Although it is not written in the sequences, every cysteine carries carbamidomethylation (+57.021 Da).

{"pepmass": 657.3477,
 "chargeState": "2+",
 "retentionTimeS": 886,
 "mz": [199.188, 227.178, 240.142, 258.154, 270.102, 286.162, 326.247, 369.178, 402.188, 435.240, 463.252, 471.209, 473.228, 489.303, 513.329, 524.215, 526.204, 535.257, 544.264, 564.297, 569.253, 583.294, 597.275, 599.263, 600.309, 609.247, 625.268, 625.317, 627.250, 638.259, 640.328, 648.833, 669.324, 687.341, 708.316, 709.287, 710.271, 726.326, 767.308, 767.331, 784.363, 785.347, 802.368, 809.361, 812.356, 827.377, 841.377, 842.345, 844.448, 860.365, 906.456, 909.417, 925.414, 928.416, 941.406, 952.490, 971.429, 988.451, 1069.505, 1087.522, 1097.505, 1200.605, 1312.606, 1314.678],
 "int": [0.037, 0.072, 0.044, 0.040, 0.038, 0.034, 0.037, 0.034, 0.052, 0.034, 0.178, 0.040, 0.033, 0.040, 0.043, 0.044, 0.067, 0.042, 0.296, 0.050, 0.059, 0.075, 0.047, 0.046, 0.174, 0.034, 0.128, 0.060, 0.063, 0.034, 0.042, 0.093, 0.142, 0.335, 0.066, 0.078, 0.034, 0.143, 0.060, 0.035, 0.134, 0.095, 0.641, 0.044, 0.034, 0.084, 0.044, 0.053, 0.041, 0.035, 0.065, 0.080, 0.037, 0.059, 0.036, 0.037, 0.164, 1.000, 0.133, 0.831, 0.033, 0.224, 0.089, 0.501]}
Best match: LIVWDSHTTNK
Chance of being right: 0.99
Molecular formula: C59H92N16O18
Bond coverage: 8 of 10
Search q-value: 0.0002
Measured neutral mass: 1312.681 Da
Interpreted peaks:
  988.451 y8
  1087.522 y9
  802.368 y7
  687.341 y6
  544.264 y9^2
  1200.605 y10
  463.252 y4
  600.309 y5
  971.429 y8-17
  669.324 y6-18
  784.363 y7-18
  1069.505 y9-18
  785.347 y7-17
  648.833 p-17^2
  583.294 y5-17
  227.178 b2
  526.204 internal-WDSH
  535.257 y9-18^2
  952.490 b8
  326.247 b3

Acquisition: enzyme=trypsin. The measurements were made on timsTOF Pro.